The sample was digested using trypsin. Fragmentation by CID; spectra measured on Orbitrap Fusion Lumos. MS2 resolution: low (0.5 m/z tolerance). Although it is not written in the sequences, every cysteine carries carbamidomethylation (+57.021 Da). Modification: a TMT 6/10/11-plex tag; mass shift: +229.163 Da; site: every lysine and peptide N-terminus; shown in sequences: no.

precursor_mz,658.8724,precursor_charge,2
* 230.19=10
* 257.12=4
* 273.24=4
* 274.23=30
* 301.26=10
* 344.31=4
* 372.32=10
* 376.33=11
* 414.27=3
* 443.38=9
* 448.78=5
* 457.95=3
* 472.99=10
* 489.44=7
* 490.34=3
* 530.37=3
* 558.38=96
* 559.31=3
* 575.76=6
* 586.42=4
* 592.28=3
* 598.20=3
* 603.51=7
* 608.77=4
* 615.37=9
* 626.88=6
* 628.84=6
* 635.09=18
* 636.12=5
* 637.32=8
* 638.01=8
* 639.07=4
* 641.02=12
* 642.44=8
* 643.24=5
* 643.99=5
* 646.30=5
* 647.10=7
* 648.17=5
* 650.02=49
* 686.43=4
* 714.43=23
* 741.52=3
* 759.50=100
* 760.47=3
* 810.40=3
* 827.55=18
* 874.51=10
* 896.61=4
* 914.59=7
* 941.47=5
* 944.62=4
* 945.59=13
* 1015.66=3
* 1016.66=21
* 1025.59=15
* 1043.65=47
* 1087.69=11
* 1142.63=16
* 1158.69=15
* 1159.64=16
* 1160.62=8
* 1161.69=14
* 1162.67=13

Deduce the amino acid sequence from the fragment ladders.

Neutral precursor mass: 1315.730 Da, from m/z 658.8724 at charge 2+.

From a start of water plus a proton (19.018), the y ions read from the C-terminal end:
y2 274.23: +255.21 = perhaps R + V (order unknown)
y4 490.34: +216.11 = perhaps D + T, or E + S (order unknown)
y5 603.51: +113.17 = L/I
y? 759.50: +155.99 = perhaps R, or G + V (order unknown)
y? 874.51: +115.01 = D
y? 945.59: +71.08 = A
y? 1016.66: +71.07 = A
Interval from the last y ion to the full peptide (MH+): 300.08 = A with the terminal +229.16

b ladder (N-terminus first), start = proton (1.007):
b1 301.26: +300.25 = A with the terminal +229.16
b2 372.32: +71.06 = A
b3 443.38: +71.06 = A
b4 558.38: +115.00 = D
b5 615.37: +56.99 = G
b6 714.43: +99.06 = V
b7 827.55: +113.12 = L/I
b8 914.59: +87.04 = S
b9 1043.65: +129.06 = E
b10 1142.63: +98.98 = V
(MH+ - H2O) less the final b ion: 156.10 = R

Answer: the peptide is AAADGVLSEVR, with calculated mass 1315.730 Da. These steps cannot tell L from I.

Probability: 99%
Fragment assignments: 257.12 -> y2-NH3, 273.24 -> a1, 274.23 -> y2, 301.26 -> b1, 344.31 -> a2, 372.32 -> b2, 443.38 -> b3, 490.34 -> y4, 530.37 -> a4, 558.38 -> b4, 559.31 -> b4 iso1, 586.42 -> y5-NH3, 603.51 -> y5, 615.37 -> b5, 650.02 -> precursor-H2O++, 686.43 -> a6, 714.43 -> b6, 741.52 -> y7-H2O, 759.50 -> y7, 760.47 -> y7 iso1, 827.55 -> b7, 874.51 -> y8, 896.61 -> b8-H2O, 914.59 -> b8, 945.59 -> y9, 1015.66 -> a9, 1016.66 -> y10, 1025.59 -> b9-H2O, 1043.65 -> b9, 1142.63 -> b10